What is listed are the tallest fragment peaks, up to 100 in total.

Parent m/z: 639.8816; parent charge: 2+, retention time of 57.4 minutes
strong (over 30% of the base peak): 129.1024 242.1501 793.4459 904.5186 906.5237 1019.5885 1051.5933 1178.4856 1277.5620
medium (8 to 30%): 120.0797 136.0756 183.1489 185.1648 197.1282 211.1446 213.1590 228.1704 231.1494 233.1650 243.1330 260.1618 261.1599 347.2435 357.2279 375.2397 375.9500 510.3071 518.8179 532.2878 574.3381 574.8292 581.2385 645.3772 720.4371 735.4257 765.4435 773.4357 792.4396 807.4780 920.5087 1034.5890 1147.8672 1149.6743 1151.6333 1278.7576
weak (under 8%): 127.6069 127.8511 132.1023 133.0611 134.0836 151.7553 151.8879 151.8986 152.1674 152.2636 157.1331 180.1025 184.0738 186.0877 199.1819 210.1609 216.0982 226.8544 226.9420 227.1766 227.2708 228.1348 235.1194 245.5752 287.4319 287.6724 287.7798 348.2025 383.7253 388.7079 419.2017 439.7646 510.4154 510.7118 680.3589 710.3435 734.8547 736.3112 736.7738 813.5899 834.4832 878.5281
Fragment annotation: b7 (793.4459), b9 (1019.5885), b8 (906.5237), y9 (1051.5933), y8 (904.5186), y2-H2O (242.1501), immonium F (120.0797), y6 (720.4371), y2-NH3 (243.1330), p (1278.7576), b3 (375.2397), y2 (260.1618), b9++ (510.3071), a7 (765.4435), b2 (228.1704), b3-H2O (357.2279), a3 (347.2435), int. PSPHI (532.2878), b10++ (574.3381), int. PSPHIL (645.3772), b2-NH3 (211.1446), y7 (807.4780), a8 (878.5281), y1 (132.1023), int. IL (227.1766), int. PSPH (419.2017), b7-NH3++ (388.7079), int. PHI (348.2025), int. PH (235.1194), int. IL-CO (199.1819), b2-H2O (210.1609)
Peptide candidates: {"KVFPSPHILQI": "99%"}
Monoisotopic mass: 1277.7496 Da
Precursor mass error: -0.7 ppm
Intensity explained: 55%
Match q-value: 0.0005
From protein: Zinc finger and BTB domain-containing protein 18 (ZBTB18, Q99592)
Organism: Homo sapiens

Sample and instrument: The sample was prepared from Homo sapiens. Sample conditions: strain: SU-DIPG35; material: cultured cells; health: diffuse intrinsic pontine glioma; medium: tumor stem medium; extract: HLA-A2 peptide pull-down (BB7.2); method: Q Exactive Plus, nanoLC-MS/MS DDA. There was no protease digestion in this experiment.